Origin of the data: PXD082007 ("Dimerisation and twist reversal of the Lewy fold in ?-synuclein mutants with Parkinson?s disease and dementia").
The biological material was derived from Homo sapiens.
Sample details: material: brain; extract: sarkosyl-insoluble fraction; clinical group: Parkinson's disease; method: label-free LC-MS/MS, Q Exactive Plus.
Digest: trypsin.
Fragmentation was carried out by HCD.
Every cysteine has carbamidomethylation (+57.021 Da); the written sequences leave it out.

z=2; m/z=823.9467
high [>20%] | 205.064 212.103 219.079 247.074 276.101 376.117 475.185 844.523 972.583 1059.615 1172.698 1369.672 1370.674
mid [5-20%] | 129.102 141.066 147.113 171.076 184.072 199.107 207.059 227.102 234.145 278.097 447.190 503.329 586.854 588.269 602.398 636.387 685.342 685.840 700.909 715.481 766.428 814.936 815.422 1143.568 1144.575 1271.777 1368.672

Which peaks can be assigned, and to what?
147.113 (y1 +K), 234.145 (y2 +S), 503.329 (y4 +RL), 602.398 (y5 +V), 715.481 (y6 +I), 844.523 (y7 +E), 972.583 (y8 +Q), 1059.615 (y9 +S), 1172.698 (y10 +L), 586.854 (y10++), 1271.777 (y11 +V), 636.387 (y11++), 700.909 (y12++ +E), 766.428 (y13++ +M), 247.074 (b2 +DM), 376.117 (b3 +E), 475.185 (b4 +V), 588.269 (b5 +L), 129.102 (y1-H2O), 219.079 (a2), 447.190 (a4), 814.936 (prec-H2O++), 815.422 (prec-NH3++)

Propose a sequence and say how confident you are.
DMEVLSQEIVRLSK
ID confidence: 90%

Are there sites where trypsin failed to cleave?
Cleavage did not occur after R11; the total is 1.

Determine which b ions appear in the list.
b2, b3, b4 and b5.